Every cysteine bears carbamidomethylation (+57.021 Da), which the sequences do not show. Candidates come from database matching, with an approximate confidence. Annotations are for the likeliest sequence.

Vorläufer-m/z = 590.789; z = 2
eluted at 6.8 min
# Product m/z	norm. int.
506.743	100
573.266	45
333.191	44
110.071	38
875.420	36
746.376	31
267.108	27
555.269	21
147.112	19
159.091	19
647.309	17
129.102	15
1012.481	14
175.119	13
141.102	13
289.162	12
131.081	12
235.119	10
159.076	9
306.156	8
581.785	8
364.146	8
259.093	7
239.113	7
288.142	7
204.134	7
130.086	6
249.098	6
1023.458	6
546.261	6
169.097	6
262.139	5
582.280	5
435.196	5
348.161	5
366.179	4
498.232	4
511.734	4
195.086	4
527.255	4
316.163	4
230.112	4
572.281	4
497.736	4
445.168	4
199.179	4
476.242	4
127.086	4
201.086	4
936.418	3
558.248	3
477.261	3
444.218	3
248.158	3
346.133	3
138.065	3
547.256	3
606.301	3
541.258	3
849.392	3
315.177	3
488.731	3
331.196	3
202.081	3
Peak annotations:
175.119: y1 +R
289.162: y2 +N
546.261: y4 +QE
647.309: y5 +T
746.376: y6 +V
875.420: y7 +E
1012.481: y8 +H
506.743: y8 2+
555.269: y9 2+ +P
169.097: b2 +AP
306.156: b3 +H
435.196: b4 +E
497.736: y8-H2O 2+
498.232: y8-NH3 2+
288.142: b3-H2O
141.102: a2
581.785: p-H2O 2+
582.280: p-NH3 2+
230.112: int. TQ
235.119: int. PH
239.113: int. HE-CO
249.098: int. HE-H2O
267.108: int. HE
366.179: int. HEV
110.071: immonium H
Top candidate: APHEVTQENR
Match confidence: 0.99
PTMs: none
Monoisotopic mass: 1179.5632 Da
Bond coverage: 8 of 9
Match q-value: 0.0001
Neutral mass: 1179.563 Da
Order taken from the database: Q7-E8

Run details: The origin of the sample is Arabidopsis thaliana. Sample details: material: anthers; time: flower stage 12-15; genotype: QQS overexpression (35S:QQS-Flag); extract: anti-FLAG immunoprecipitation. Proteins were cut into peptides with trypsin. Mass spectrometer: LTQ. Fragmentation method: HCD.